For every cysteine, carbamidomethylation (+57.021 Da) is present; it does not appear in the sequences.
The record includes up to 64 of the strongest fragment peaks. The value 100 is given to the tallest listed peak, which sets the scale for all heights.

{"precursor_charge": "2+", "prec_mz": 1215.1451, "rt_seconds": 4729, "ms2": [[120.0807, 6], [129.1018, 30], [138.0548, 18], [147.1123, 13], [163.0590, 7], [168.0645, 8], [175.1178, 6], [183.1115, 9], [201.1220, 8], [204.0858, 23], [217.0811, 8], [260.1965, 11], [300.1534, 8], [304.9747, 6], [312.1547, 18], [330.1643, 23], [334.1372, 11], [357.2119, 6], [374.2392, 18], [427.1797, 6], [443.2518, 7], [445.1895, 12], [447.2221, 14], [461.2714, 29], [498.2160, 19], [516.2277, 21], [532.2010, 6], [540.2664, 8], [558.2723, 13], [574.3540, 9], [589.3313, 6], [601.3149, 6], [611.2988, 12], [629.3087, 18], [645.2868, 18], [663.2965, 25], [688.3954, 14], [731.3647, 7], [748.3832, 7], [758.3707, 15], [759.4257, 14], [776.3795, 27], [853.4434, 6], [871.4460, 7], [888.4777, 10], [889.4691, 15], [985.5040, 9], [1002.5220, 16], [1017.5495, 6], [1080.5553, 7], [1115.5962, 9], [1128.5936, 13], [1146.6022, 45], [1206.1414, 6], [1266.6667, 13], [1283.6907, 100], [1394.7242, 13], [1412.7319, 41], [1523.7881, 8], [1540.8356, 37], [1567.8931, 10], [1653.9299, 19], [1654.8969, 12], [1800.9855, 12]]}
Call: ISELDAFLKEPALNEANLSNLK (near certain, 99%)
Bonds covered: 19 of 21; Order not fixed by the main ion series: I1-S2, P11-A12
Peaks accounted for:
120.0807: imm. F
129.1018: y1-H2O
147.1123: y1
183.1115: b2-H2O
201.1220: b2
217.0811: int(SE)
260.1965: y2
300.1534: int(LDA)
312.1547: b3-H2O
330.1643: b3
334.1372: int(DAF)
357.2119: y3-NH3
374.2392: y3
443.2518: b4
445.1895: int(SELD)
447.2221: int(LDAF)
461.2714: y4
540.2664: b5-H2O
558.2723: b5
574.3540: y5
601.3149: a6
611.2988: b6-H2O
629.3087: b6
688.3954: y6
748.3832: a7
758.3707: b7-H2O
759.4257: y7
776.3795: b7
871.4460: b16++
888.4777: y8
889.4691: b8
985.5040: y9-NH3
1002.5220: y9
1017.5495: b9
1115.5962: y10
1128.5936: b10-H2O
1146.6022: b10
1206.1414: p-H2O++
1266.6667: y12-NH3
1283.6907: y12
1394.7242: y13-H2O
1412.7319: y13
1523.7881: b14-H2O
1540.8356: y14
1653.9299: y15
1800.9855: y16

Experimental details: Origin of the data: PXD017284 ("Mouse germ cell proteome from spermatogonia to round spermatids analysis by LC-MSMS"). Species sampled: Mus musculus. The sample: material: male germ cells; fraction: fraction 3. Peptides were generated by digestion with trypsin. Instrument: Q Exactive HF (fragmentation by HCD).